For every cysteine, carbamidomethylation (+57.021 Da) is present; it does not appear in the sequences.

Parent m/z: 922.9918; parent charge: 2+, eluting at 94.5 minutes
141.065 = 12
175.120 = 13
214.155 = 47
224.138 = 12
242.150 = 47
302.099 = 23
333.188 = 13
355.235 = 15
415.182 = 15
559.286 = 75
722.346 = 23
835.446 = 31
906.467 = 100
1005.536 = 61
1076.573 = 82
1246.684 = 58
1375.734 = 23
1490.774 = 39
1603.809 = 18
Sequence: QLLDEGLAVALYPEGTR
How sure: 0.99
Lower-ranked matches: nothing close
Modified residues: none | Precursor error: +0.6 ppm | Explained intensity: 96% | Cleavages seen: 12 of 16 | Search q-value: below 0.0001
Identified fragments:
- 906.47: y8
- 1076.57: y10
- 559.29: y5
- 1005.54: y9
- 1246.68: y12
- 242.15: b2
- 214.16: a2
- 1490.77: y14
- 835.45: y7
- 722.35: y6
- 302.10: DEG internal
- 1375.73: y13
- 355.24: b3
- 415.18: LDEG internal
- 333.19: y3
- 175.12: y1
- 224.14: b2-H2O

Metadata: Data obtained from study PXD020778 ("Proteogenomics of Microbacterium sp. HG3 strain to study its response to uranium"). The sample was prepared from Microbacterium sp. Experimental condition: strain: HG3. Digestion: trypsin. The spectra were recorded on Q Exactive HF.